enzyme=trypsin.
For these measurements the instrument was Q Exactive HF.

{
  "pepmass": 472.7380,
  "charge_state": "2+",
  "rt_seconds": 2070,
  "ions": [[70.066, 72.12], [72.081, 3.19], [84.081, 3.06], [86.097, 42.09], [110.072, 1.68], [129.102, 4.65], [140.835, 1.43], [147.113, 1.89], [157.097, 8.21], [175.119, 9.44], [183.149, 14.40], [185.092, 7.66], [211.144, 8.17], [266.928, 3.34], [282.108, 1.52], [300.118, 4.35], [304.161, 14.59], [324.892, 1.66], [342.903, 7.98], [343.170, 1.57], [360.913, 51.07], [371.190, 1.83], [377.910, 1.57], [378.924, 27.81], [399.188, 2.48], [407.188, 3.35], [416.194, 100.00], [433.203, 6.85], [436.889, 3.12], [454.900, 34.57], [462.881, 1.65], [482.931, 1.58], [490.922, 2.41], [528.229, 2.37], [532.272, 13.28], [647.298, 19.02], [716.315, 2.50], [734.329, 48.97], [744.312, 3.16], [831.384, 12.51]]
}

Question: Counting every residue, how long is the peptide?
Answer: It has 8 residues.

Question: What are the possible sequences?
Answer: LPSDVEER (confident, 99%)

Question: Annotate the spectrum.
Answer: immonium P (70.066); immonium V (72.081); immonium L/I (86.097); internal-PS-CO (157.097); y1 (175.119); a2 (183.149); internal-PS (185.092); b2 (211.144); internal-PSD-H2O (282.108); internal-PSD (300.118); y2 (304.161); internal-PSDV (399.188); y7-H2O++ (407.188); y7++ (416.194); y3 (433.203); internal-PSDVE (528.229); y4 (532.272); y5 (647.298); y6-H2O (716.315); y6 (734.329); y7 (831.384)

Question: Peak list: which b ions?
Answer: b2.

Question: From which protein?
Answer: Uracil phosphoribosyltransferase (upp, A0ABM5M1W8), residues 118 to 125.

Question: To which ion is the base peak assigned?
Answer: m/z 416.194 = y7++; the last 7 residues (PSDVEER), charge 2+.

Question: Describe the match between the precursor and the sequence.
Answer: Expected m/z 472.7378; deviation +0.4 ppm.